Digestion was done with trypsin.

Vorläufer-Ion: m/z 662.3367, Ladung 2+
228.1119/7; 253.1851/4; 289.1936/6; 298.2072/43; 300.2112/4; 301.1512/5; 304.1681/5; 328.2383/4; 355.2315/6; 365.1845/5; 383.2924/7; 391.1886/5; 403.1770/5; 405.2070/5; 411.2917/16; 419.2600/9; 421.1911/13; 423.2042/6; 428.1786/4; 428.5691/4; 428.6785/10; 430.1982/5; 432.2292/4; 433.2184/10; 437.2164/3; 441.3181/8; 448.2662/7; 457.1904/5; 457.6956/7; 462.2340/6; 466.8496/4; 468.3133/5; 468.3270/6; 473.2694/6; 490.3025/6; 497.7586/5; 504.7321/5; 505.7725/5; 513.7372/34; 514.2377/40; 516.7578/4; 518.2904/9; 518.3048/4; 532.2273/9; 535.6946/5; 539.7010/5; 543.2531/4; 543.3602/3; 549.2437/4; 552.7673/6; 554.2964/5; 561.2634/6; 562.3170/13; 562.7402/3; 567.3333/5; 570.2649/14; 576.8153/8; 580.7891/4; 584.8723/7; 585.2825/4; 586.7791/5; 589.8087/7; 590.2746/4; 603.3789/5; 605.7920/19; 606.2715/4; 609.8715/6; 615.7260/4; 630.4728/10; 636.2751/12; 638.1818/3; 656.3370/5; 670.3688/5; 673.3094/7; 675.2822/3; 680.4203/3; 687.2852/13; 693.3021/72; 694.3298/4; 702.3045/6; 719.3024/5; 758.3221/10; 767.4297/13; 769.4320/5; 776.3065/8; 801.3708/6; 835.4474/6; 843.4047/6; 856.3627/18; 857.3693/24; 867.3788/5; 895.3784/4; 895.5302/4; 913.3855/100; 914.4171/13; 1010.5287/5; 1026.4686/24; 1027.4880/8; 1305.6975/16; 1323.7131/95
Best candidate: IAIIGYGSQGHAH 99%
Modified residues: none; Theoretical neutral mass: 1322.6731 Da; Mass error: -10.8 ppm
Assigned peaks: 913.39 is y9, 693.30 is y7, 298.21 is b3, 514.24 is y10^2+i, 513.74 is y10^2, 1026.47 is y10, 605.79 is y12^2, 856.36 is y8, 411.29 is b4, 421.19 is y4, 636.28 is y6, 428.68 is y8^2, 532.23 is y5-NH3, 355.23 is int AIIG, 561.26 is y11-H2O^2, 403.18 is y4-H2O, 504.73 is y10-H2O^2, 457.19 is y9^2, 468.31 is b5, 895.38 is y9-H2O, 549.24 is y5, 675.28 is y7-H2O